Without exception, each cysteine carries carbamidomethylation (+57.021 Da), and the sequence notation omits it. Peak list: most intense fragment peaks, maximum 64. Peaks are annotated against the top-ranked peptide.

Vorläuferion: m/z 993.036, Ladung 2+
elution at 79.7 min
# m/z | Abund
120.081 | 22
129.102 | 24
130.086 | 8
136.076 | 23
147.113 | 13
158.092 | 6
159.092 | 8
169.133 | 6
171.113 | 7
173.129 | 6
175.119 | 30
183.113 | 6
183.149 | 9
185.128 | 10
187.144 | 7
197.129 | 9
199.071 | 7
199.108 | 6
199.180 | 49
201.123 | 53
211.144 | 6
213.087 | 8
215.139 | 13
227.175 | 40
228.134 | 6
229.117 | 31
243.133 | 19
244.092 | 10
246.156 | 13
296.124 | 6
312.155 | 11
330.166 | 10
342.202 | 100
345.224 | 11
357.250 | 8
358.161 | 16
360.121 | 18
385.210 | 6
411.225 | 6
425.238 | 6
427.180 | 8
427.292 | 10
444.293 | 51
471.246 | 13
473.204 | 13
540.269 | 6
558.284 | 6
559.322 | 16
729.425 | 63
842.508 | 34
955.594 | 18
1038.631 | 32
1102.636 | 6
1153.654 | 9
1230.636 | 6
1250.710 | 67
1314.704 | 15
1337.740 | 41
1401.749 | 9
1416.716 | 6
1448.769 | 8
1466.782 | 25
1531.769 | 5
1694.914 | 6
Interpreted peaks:
175.119: y1+
246.156: y2+
345.224: y3+
444.293: y4+
559.322: y5+
729.425: y7+
842.508: y8+
955.594: y9+
1102.636: y10+
1314.704: y12+
1401.749: y13+
227.175: b2+
342.202: b3+
158.092: y1-NH3+
1038.631: y10-CH4SO+
1153.654: y11-CH4SO+
1250.710: y12-CH4SO+
1337.740: y13-CH4SO+
1466.782: y14-CH4SO+
199.180: a2+
171.113: internal IG
201.123: internal LD-CO
213.087: internal PD
215.139: internal IE-CO
229.117: internal LD
243.133: internal IE
312.155: internal IES-H2O
330.166: internal IES
358.161: internal DIE
360.121: internal PDM[Oxidation]
385.210: internal GLDV
471.246: internal LDIE
473.204: internal PDM[Oxidation]L
Possible identities:
1. ILDIESPDM[Oxidation]LIGLDVVAR (99%)
Mods: oxidation on M9
Chemical formula: C87H149N21O29S
Theoretical neutral mass: 1984.0551 Da
Cleavages seen: 13 of 17
Species: Treponema denticola
Measured neutral mass: 1984.057 Da

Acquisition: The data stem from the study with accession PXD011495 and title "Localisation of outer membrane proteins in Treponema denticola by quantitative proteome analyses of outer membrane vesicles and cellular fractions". The sample was taken from Treponema denticola ATCC 35405. Sample details: strain: ATCC 35405. enzyme=trypsin. MS/MS acquired on Q Exactive.